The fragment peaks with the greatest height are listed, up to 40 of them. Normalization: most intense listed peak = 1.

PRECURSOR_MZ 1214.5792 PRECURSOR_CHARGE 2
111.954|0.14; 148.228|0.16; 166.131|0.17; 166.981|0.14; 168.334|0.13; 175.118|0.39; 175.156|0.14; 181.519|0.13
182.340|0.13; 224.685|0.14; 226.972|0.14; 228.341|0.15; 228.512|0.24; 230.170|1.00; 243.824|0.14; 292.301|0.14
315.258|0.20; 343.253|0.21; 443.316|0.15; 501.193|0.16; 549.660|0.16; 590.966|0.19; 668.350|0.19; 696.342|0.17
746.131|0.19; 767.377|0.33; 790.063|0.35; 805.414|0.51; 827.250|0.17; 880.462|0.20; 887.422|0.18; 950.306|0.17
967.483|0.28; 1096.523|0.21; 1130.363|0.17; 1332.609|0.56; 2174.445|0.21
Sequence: [TMT6plex]-IGC[Methylthio]FALSEPGNGSDAGAASTTAR [probable]
Mods: a TMT 6/10/11-plex tag on the N-terminus and methylthio (MMTS) blocking on C3; Chemical formula: C97[13C]4H163N28[15N]O36S2; Calculated monoisotopic mass: 2427.1361 Da; Cleavages seen: 8 of 22; From protein: Short-chain specific acyl-CoA dehydrogenase, mitochondrial (ACADS, A0A5F9C8K0); Residues: 348-370; Organism: Oryctolagus cuniculus
Peaks accounted for:
y1 175.118
tag ion 230.170
a1 315.258
b1 343.253
b4 696.342
b5 767.377
y9 805.414
b6 880.462
b7 967.483
b8 1096.523
y15 1332.609

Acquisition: Sample: Oryctolagus cuniculus. Sample details: strain: New Zealand White; material: left ventricular myocardium; tmt channels: daunorubicin-treated and saline control, 3 animals each. The protein sample was treated with trypsin for digestion. Recorded with HCD fragmentation (instrument: Q Exactive).